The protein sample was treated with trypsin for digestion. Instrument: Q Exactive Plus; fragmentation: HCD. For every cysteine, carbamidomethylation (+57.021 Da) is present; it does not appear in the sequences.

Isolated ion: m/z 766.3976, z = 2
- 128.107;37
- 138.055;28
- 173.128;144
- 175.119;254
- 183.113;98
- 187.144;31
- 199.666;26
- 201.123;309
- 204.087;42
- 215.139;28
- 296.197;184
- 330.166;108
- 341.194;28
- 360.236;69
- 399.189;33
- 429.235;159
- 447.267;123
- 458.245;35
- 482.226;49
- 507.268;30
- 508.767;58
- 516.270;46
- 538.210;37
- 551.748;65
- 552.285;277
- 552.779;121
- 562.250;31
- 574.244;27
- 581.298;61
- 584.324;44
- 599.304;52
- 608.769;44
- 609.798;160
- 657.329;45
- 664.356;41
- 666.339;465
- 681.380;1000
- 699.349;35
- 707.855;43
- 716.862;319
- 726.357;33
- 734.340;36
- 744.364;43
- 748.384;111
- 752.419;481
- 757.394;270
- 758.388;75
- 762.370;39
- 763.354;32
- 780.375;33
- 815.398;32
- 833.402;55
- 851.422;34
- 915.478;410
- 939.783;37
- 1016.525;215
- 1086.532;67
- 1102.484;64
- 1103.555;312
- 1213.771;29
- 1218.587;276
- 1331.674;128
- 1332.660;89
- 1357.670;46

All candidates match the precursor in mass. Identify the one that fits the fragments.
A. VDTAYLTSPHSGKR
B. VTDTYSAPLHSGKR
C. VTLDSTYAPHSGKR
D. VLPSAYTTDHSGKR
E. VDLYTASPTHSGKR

Choose C, VTLDSTYAPHSGKR.

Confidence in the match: 99%
Fragment matches: a2 at 173.13, y1 at 175.12, b2-18 at 183.11, int. TL-28 at 187.14, b2 at 201.12, int. TL at 215.14, b3-18 at 296.20, int. TLD at 330.17, y3 at 360.24, b4 at 429.24, y4 at 447.27, y8(2+) at 458.25, int. PHSGK at 507.27, y9(2+) at 508.77, b5 at 516.27, y10(2+) at 552.29, y5 at 584.32, b6-18 at 599.30, y11(2+) at 609.80, y12-18(2+) at 657.33, y6-17 at 664.36, y12(2+) at 666.34, y6 at 681.38, y13-18(2+) at 707.86, y13(2+) at 716.86, y7 at 752.42, p-18(2+) at 757.39, b7-18 at 762.37, b7 at 780.38, b8-18 at 833.40, b8 at 851.42, y8 at 915.48, y9 at 1016.53, y10-17 at 1086.53, y10 at 1103.56, y11 at 1218.59, y12 at 1331.67, b13 at 1357.67